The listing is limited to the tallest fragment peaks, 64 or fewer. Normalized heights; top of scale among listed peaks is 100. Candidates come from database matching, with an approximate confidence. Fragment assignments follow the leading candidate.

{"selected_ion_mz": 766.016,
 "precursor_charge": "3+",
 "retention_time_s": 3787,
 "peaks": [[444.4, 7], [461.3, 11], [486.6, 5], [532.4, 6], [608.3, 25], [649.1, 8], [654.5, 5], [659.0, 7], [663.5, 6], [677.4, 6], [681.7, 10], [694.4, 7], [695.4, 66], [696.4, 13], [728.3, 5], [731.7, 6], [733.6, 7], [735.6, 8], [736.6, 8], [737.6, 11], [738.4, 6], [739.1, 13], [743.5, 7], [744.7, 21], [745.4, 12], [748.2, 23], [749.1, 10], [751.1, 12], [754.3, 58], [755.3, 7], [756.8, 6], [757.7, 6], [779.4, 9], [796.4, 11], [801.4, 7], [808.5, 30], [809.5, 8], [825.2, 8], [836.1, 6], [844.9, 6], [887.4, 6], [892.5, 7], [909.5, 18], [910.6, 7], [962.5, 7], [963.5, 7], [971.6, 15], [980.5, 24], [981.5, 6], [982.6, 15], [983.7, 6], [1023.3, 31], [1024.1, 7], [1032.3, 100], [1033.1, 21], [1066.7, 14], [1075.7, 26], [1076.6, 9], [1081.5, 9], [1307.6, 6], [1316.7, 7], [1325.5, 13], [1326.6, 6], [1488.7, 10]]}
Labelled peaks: {"461.3": "y4", "695.4": "y6 +SM[+15.9949]", "808.5": "y7 +L", "971.6": "y8 +Y", "486.6": "y8 2+", "1316.7": "y11 +TDE", "659.0": "y11 2+", "694.4": "y12 2+ +A", "751.1": "y13 2+ +L", "796.4": "b6", "909.5": "b7 +L", "980.5": "b8 +A", "1081.5": "b9 +T", "1325.5": "b11 +DE", "663.5": "b11 2+", "1488.7": "b12 +Y", "744.7": "b12 2+", "801.4": "b13 2+ +L", "844.9": "b14 2+ +S", "982.6": "b16 2+ +M[+15.9949]Q", "1032.3": "b17 2+ +V", "444.4": "y4-NH3", "677.4": "y6-H2O", "779.4": "b6-NH3", "892.5": "b7-NH3", "962.5": "b8-H2O", "963.5": "b8-NH3", "532.4": "b9-H2O 2+", "654.5": "b11-H2O 2+", "836.1": "b14-H2O 2+", "1023.3": "b17-H2O 2+", "1066.7": "b18-H2O 2+", "608.3": "y5 or y10 2+", "1075.7": "b18 2+ or y18-H2O 2+", "696.4": "y6 isotope", "809.5": "y7 isotope", "910.6": "b7 isotope", "981.5": "b8 isotope", "1326.6": "b11 isotope"}
Candidate sequences: {"QYEDLM[+15.9949]LATDEYLSM[+15.9949]QVSK": 0.99}
Chemical formula: C98H154N22O37S2
Calculated mass: 2295.0287 Da
Matched intensity: 68%
Cleavages seen: 11 of 18
Precursor neutral mass: 2295.026 Da

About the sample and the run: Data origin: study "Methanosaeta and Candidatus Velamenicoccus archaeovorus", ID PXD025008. Conditions of this sample: run type: fraction series; organism: Methanosaeta and Candidatus Velamenicoccus archaeovorus (enrichment culture); material: cells; medium: methanogenic medium with limonene as carbon source; fraction: gel slice 02. Digested with trypsin. Recorded with CID fragmentation (instrument: LTQ Orbitrap Velos). The fragment scans are low resolution (about ±0.5 m/z).